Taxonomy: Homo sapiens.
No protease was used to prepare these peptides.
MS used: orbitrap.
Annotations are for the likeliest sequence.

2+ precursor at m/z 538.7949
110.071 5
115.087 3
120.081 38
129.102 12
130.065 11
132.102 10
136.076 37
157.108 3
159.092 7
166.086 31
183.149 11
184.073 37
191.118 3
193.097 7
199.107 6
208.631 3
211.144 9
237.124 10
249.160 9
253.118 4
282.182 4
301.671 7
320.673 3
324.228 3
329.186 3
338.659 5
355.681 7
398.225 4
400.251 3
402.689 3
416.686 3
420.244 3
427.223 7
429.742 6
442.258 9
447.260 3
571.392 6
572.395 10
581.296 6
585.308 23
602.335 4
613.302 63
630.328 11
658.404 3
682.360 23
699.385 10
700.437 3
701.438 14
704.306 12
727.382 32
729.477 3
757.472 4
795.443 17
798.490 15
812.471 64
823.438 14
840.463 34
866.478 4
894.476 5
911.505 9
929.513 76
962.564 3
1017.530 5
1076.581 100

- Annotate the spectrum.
  120.08: imm(F); 159.09: imm(W); 166.09: y1; 237.12: y2; 282.18: int PLA; 355.68: b5-NH3++; 427.22: b3-NH3; 447.26: y4; 602.34: a4; 613.30: b4-NH3; 630.33: b4; 699.39: a5; 727.38: b5; 812.47: a6; 823.44: b6-NH3; 840.46: b6; 894.48: b7-NH3; 911.51: b7; 1076.58: p

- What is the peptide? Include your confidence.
  1. RRMWPLAF (prob. 99%)

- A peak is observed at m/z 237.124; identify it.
  m/z 237.124 represents y2, namely the last 2 residues (AF), charge 1+.

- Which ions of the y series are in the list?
  y1, y2 and y4.

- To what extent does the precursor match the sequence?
  m/z (calc) = 538.7947; error = +0.3 ppm.

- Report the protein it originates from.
  MICOS complex subunit MIC10 (MICOS10, Q5TGZ0), residues 38 to 45.